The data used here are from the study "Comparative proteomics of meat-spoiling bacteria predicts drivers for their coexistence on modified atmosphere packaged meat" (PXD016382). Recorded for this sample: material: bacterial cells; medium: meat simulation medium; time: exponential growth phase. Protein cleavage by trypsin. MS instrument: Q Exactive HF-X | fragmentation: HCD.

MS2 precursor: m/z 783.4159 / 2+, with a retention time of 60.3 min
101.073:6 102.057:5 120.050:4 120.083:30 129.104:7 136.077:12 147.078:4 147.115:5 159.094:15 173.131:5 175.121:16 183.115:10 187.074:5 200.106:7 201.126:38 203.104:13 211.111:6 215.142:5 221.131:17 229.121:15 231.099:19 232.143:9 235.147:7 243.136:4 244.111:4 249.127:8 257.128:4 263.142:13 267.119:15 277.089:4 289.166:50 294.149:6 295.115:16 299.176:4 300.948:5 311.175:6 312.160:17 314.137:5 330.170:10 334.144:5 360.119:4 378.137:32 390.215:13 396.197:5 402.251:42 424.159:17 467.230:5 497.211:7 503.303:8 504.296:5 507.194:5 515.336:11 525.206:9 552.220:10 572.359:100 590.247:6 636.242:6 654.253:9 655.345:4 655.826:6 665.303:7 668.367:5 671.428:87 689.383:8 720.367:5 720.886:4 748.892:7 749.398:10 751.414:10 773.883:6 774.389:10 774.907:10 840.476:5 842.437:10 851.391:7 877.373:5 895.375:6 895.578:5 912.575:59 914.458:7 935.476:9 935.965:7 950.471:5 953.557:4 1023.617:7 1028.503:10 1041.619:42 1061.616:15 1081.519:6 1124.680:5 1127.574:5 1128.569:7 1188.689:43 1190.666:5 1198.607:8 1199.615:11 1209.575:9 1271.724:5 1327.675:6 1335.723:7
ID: TEM[Oxidation]FEQIVGLLGGR
How sure: confident
Mods: oxidation on M3 | Error: +16.2 ppm | Matched intensity: 57% | Backbone bonds with an ion: 11 of 13 | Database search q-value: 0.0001 | Stretches of unproven order: T1-E2, Q6-I7
Identified fragments: y1 +R (175.121); y2 +G (232.143); y3 +G (289.166); y4 +L (402.251); y5 +L (515.336); y6 +G (572.359); y7 +V (671.428); y9 +QI (912.575); y10 +E (1041.619); y11 +F (1188.689); y12 +M[Oxidation] (1335.723); y12²⁺ (668.367); b2 +TE (231.099); b3 +M[Oxidation] (378.137); b4 +F (525.206); b5 +E (654.253); y12-CH4SO (1271.724); b3-CH4SO (314.137); b4-H2O (507.194); b5-H2O (636.242); a2 (203.104); a4 (497.211); precursor-CH4SO²⁺ (751.414); precursor-NH3²⁺ (774.907); internal M[Oxidation]F-CO (267.119); internal EM[Oxidation] (277.089); internal M[Oxidation]F (295.115); internal EM[Oxidation]F (424.159); internal M[Oxidation]FEQ (552.220); immonium Q (101.073); immonium E (102.057); immonium F (120.083)